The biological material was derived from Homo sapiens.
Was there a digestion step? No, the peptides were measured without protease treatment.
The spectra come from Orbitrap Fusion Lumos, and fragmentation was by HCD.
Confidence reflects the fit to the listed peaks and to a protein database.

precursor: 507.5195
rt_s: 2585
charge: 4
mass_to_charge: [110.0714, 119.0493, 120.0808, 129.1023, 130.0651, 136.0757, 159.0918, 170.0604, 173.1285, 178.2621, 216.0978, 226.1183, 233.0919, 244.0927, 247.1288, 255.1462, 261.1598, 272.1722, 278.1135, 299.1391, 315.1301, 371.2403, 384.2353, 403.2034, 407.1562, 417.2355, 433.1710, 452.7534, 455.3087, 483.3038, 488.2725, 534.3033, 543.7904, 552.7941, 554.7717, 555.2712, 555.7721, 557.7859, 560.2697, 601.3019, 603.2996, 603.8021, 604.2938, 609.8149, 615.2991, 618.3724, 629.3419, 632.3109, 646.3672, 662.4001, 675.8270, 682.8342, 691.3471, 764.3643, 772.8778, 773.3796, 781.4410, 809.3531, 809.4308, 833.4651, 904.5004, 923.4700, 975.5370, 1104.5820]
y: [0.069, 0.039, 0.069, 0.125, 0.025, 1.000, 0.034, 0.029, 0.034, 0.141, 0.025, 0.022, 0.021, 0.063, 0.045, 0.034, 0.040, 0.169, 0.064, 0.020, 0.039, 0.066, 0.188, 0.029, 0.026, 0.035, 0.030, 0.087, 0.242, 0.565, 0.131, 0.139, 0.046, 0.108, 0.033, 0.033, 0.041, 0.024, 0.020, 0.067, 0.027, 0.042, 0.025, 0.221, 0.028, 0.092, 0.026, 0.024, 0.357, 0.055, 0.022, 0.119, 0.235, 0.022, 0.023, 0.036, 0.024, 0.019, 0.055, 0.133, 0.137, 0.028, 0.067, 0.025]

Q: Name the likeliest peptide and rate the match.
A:
  RINVYYNEAAGNKYVPR, very strong

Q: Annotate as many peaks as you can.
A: [(136.0757, "imm(Y)"), (483.3038, "b4"), (646.3672, "b5"), (455.3087, "a4"), (691.3471, "y12²⁺"), (609.8149, "y11²⁺"), (384.2353, "b3"), (272.1722, "y2"), (534.3033, "y4"), (904.5004, "y8"), (833.4651, "y7"), (488.2725, "y9²⁺"), (682.8342, "y12-NH3²⁺"), (552.7941, "y10²⁺"), (618.3724, "a5"), (452.7534, "y8²⁺"), (975.5370, "y9"), (601.3019, "y11-NH3²⁺"), (371.2403, "y3"), (278.1135, "internal YN"), (244.0927, "internal NE"), (809.4308, "b6"), (662.4001, "y5"), (543.7904, "y10-H2O²⁺"), (315.1301, "internal NEA"), (773.3796, "y13²⁺+i"), (417.2355, "y7²⁺"), (255.1462, "y2-NH3"), (923.4700, "b7"), (407.1562, "internal YNE"), (629.3419, "b5-NH3"), (1104.5820, "y10"), (216.0978, "internal NE-CO"), (781.4410, "a6"), (772.8778, "y13²⁺"), (764.3643, "y13-NH3²⁺")]

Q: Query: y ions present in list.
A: y2, y3, y4, y5, y7, y8, y9, y10, y11, y12 and y13.

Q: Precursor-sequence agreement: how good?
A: That is an error of +5.1 ppm, since the calculated m/z is 507.5169.